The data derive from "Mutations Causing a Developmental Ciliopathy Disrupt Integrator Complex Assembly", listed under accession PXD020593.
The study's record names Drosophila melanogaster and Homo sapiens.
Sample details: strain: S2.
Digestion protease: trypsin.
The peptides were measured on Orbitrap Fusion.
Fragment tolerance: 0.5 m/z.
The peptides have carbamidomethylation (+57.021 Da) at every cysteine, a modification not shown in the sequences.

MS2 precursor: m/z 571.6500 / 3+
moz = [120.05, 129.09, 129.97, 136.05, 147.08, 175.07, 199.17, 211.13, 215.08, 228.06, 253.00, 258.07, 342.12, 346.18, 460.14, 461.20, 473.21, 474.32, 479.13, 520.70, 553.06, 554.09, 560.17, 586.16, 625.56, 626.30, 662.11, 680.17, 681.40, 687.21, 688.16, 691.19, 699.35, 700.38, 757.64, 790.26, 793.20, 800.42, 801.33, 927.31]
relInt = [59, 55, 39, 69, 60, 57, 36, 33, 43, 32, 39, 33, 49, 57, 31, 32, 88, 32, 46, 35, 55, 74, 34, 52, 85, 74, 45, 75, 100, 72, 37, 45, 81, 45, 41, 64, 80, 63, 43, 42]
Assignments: y1 +K at 147.08; y6 at 586.16; y10++ at 520.70; y13++ +NM(+15.99)A at 687.21; y1-H2O at 129.09
Candidate: (-17.03)-QAASNM(+15.99)ALVNKVLLGGK
Certainty: about even
Other candidates: LTGPALMAVEQELVNK [less likely]
Precursor neutral mass: 1711.928 Da